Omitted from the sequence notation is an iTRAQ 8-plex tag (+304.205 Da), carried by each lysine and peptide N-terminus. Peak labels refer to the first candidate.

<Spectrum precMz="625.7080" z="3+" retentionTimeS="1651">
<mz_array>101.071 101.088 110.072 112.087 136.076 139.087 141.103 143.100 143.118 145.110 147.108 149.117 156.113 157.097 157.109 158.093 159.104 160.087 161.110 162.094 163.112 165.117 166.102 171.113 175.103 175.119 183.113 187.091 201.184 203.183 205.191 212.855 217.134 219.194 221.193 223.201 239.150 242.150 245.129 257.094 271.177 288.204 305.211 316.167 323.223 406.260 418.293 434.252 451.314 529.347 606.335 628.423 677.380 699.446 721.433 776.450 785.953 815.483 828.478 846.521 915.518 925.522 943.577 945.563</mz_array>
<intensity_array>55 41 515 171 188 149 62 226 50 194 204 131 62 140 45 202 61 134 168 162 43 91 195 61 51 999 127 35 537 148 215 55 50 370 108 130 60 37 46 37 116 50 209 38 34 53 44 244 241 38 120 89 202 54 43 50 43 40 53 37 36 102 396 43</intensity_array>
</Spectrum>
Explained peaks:
y1	175.119
y2	288.204
y5	529.347
y6	628.423
y7	699.446
y8	846.521
y9	943.577
y14 2+	721.433
b1	434.252
b3	606.335
b4	677.380
b5	776.450
y1-H2O	157.109
y1-NH3	158.093
y2-NH3	271.177
b6-NH3	915.518
b13-NH3 2+	785.953
a1	406.260
internal AAV	242.150
internal PFA	316.167
R-NH3 immonium	112.087
tag ion	305.211
First choice: ETAAVRPFAVAAVLR
Chance of being right: 0.99
Modifications: only the fixed ones
Theoretical neutral mass: 1874.1045 Da
Precursor error: -1.2 ppm
Share of listed intensity explained: 37%
Backbone bonds with an ion: 11 of 14
Observed mass: 1874.102 Da
Order taken from the database: T2-A3, A11-V13

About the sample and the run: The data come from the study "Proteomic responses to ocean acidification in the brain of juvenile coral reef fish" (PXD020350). The sample originates from Acanthochromis polyacanthus. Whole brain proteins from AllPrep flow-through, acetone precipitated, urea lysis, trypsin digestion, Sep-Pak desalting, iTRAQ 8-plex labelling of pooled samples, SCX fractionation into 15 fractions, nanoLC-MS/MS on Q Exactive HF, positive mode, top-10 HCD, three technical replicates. Recorded for this sample: material: whole brain; time: juvenile, 5 weeks old; extract: protein, tryptic peptides, SCX fractionated; mixed channels: control and elevated CO2 (short-term, long-term, inter-generational) for sensitive and tolerant parental phenotypes. Digestion protease: trypsin. Source instrument: Q Exactive HF.